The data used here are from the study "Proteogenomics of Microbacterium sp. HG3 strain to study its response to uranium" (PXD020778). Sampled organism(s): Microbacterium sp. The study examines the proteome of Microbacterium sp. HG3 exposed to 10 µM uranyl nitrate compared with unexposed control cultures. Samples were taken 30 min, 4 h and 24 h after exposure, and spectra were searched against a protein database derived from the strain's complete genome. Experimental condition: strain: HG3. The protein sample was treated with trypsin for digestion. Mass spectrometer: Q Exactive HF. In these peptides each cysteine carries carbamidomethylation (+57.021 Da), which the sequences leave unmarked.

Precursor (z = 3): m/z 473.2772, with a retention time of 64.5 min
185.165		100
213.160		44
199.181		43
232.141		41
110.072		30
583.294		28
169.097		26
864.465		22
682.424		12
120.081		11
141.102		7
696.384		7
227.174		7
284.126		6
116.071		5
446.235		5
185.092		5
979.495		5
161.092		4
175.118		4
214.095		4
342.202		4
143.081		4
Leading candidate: LVLIDPAIHVDGR
Probability correct: 99%
Modifications: none
Elemental formula: C64H108N18O18
Calculated monoisotopic mass: 1416.8089 Da
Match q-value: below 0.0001
Measured neutral mass: 1416.810 Da
Assigned peaks:
  175.118 y1 +R
  232.141 y2 +G
  446.235 y4 +VD
  583.294 y5 +H
  696.384 y6 +I
  864.465 y8 +PA
  979.495 y9 +D
  213.160 b2 +LV
  185.165 a2
  141.102 int(PA-CO)
  169.097 int(PA)
  199.181 int(LI-CO)
  227.174 int(LI)
  284.126 int(DPA)
  342.202 int(LID)
  110.072 immonium H